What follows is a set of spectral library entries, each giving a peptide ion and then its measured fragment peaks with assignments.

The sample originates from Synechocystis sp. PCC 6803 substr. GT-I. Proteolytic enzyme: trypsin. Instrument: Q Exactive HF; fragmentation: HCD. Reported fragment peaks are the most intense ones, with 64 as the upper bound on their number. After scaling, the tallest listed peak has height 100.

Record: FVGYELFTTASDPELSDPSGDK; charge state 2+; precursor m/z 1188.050
193.097 <7> internal-GY-CO
219.149 <11> a2+
221.092 <9> internal-GY
243.134 <3> internal-EL
247.144 <11> b2+
293.113 <4> internal-YE
319.161 <4> y3+
320.161 <3> internal-VGY
350.135 <15> internal-GYE
357.140 <5> internal-DPSG
390.203 <3> internal-ELF
406.195 <6> y4+
439.234 <10> a4+
449.203 <5> internal-VGYE
463.219 <10> internal-GYEL
467.228 <6> b4+
485.236 <5> y5-H2O+
497.203 <5>
503.246 <88> y5+
508.244 <3>
517.265 <4>
528.282 <4>
542.246 <8> internal-PELSD
551.249 <6>
562.288 <5>
568.277 <6> a5+
578.260 <3> b5-H2O+
582.293 <4>
596.272 <10> b5+
610.287 <11>
618.273 <12> y6+
664.335 <8>
681.362 <8> a6+
698.318 <3>
705.305 <21> y7+
709.355 <14> b6+
757.355 <4>
792.394 <3>
811.405 <4>
818.390 <12> y8+
828.430 <4> a7+
856.425 <8> b7+
898.375 <4>
916.390 <4>
939.462 <5> b8-H2O+
1017.435 <4>
1026.474 <5> y10-H2O+
1040.508 <3> b9-H2O+
1044.485 <100> y10+
1108.603 <3>
1111.544 <3> b10-H2O+
1159.512 <18> y11+
1164.503 <4>
1169.697 <6>
1246.545 <34> y12+
1317.581 <29> y13+
1418.629 <30> y14+
1476.714 <4>
1501.665 <4> y15-H2O+
1519.677 <40> y15+
1648.736 <3> y16-H2O+
1666.745 <31> y16+
1779.831 <13> y17+
1908.873 <6> y18+
Match confidence: high, 99%

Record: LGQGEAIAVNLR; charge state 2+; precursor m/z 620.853
86.097 <72> Imm-L/I
101.071 <60> Imm-Q
102.055 <8> Imm-E
130.050 <17>
136.076 <6>
143.118 <8> a2+
147.076 <27>
169.061 <8>
171.113 <18> b2+
175.119 <19> y1+
186.087 <26> internal-GQ
187.144 <7>
188.139 <14>
200.140 <14> internal-NL-CO
228.134 <10> internal-NL
230.114 <17>
243.109 <8> internal-GQG
257.124 <14>
258.109 <23> internal-GEA
271.177 <7> a3+
275.135 <6>
298.103 <13>
299.171 <18> b3+
315.130 <9> internal-QGE
355.124 <7>
356.193 <7> b4+
359.156 <8>
369.140 <12>
371.193 <5> internal-GEAI
376.209 <7>
385.136 <13>
402.246 <23> y3+
427.209 <9>
447.231 <11>
501.315 <28> y4+
511.251 <7>
526.796 <29> y10-H2O++
562.258 <12>
572.352 <100> y5+
611.848 <7> p-H2O++
615.319 <5>
629.325 <43>
633.295 <12>
680.375 <8>
685.436 <60> y6+
702.390 <6>
734.341 <9>
742.411 <7>
751.410 <21>
756.473 <77> y7+
785.356 <9>
821.375 <26>
826.450 <8>
836.499 <13>
856.452 <6>
864.494 <25>
871.422 <6>
885.516 <26> y8+
915.502 <11>
942.539 <97> y9+
965.541 <9>
1014.572 <6>
1093.598 <9>
1127.617 <15> y11+
Match confidence: high, 99%

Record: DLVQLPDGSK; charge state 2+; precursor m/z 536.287
84.045 <6> Imm-Q-NH3
84.081 <4> Imm-K-NH3
86.097 <100> Imm-L/I
101.071 <6> Imm-Q
102.055 <5>
117.102 <4>
120.081 <8>
129.102 <8> y1-H2O+
133.043 <4>
141.066 <5>
147.113 <10> y1+
157.134 <7>
159.077 <10>
159.092 <5>
169.134 <15>
175.119 <13>
183.149 <4>
185.165 <17> internal-LV-CO
187.071 <24>
187.108 <11>
197.129 <9>
199.181 <9>
201.124 <68> a2+
213.160 <9> internal-LV
215.139 <16>
226.119 <4>
227.175 <4>
228.134 <17> internal-VQ
229.118 <57> b2+
233.165 <5>
243.134 <14>
246.156 <4>
262.140 <10>
275.081 <6>
276.065 <4>
288.203 <5>
291.166 <13> y3+
299.099 <5>
300.155 <22> y6-NH3++
314.171 <7>
328.187 <9> b3+
390.108 <6>
422.170 <5>
472.279 <6>
485.235 <5> y5-H2O+
503.246 <50> y5+
517.273 <5>
518.266 <4>
530.305 <16>
616.330 <29> y6+
641.337 <5>
646.382 <5>
658.364 <38>
689.321 <4>
726.378 <6> y7-H2O+
727.363 <19> y7-NH3+
728.439 <4>
744.389 <20> y7+
771.448 <23>
830.500 <10>
843.457 <15> y8+
857.484 <8>
875.401 <10>
884.531 <8>
Match confidence: high, 99%

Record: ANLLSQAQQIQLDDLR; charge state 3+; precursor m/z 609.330
129.102 <3>
130.086 <4>
141.066 <3>
141.102 <41>
147.113 <8>
169.061 <6> b2-NH3+
169.097 <100>
171.149 <6>
175.119 <5> y1+
186.087 <28> b2+
197.129 <3>
199.144 <4>
200.103 <4>
209.660 <2>
216.098 <7>
229.118 <3>
240.171 <3>
242.150 <3>
246.181 <6>
254.150 <4>
257.125 <3>
268.166 <64>
271.176 <3> a3+
287.135 <3> internal-SQA
288.203 <25> y2+
299.171 <22> b3+
328.162 <5> internal-QAQ
339.239 <11>
367.234 <16>
371.197 <3> y6-H2O++
377.222 <3>
397.209 <2>
403.230 <7> y3+
412.256 <4> b4+
415.194 <3> internal-SQAQ
464.254 <14>
496.280 <5>
518.257 <11> y4+
543.253 <3>
567.319 <2>
579.281 <7>
631.341 <20> y5+
650.318 <11>
698.386 <2> b7+
704.293 <5>
721.355 <27>
741.388 <5> y6-H2O+
742.373 <8> y6-NH3+
753.379 <3>
758.459 <4>
759.399 <32> y6+
803.360 <3>
832.386 <7>
840.409 <3>
850.398 <46>
872.482 <15> y7+
949.466 <59>
954.507 <3> b9+
983.519 <4> y8-NH3+
1000.542 <10> y8+
1048.535 <37>
1119.571 <20>
1128.601 <3> y9+
1199.640 <5> y10+
Match confidence: high, 99%